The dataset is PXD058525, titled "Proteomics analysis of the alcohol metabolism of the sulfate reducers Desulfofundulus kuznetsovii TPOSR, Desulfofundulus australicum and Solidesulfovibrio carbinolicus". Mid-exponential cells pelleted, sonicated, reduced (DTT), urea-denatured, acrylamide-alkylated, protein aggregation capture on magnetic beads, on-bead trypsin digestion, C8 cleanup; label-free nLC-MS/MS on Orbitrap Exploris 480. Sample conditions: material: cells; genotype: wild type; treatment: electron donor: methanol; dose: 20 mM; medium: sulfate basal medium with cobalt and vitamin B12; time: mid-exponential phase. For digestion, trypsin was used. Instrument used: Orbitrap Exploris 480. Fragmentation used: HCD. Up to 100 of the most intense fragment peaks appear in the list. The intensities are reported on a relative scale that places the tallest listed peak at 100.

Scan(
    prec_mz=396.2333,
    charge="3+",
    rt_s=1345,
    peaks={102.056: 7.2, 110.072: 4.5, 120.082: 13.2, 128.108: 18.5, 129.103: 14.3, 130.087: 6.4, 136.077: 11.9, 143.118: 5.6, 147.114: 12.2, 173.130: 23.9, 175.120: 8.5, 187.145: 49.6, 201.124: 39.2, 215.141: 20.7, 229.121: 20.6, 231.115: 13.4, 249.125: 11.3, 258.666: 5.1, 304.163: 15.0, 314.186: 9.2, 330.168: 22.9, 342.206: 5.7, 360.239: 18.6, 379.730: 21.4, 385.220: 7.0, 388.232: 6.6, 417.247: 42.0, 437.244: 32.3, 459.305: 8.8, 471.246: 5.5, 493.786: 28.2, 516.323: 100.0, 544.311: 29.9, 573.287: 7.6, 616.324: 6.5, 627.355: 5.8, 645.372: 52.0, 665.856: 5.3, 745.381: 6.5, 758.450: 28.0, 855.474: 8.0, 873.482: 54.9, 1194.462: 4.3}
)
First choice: VTLDLEGVGRK, probability 99%
Mass error: +5.3 ppm; Intensity explained: 77%; Cleavages seen: 9 of 10; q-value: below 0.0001; Stretches of unproven order: G9-R10
Assignments: Imm-E (102.056), y1-H2O (129.103), y1-NH3 (130.087), y1 (147.114), a2 (173.130), TL-CO internal (187.145), b2 (201.124), TL internal (215.141), LD internal (229.121), y5++ (258.666), y6-H2O++ (314.186), TLD internal (330.168), LDL internal (342.206), y3 (360.239), y7++ (379.730), y8++ (437.244), y4 (459.305), LDLE internal (471.246), y9++ (493.786), y5 (516.323), y10++ (544.311), y6-H2O (627.355), y6 (645.372), y7 (758.450), y8-H2O (855.474), y8 (873.482)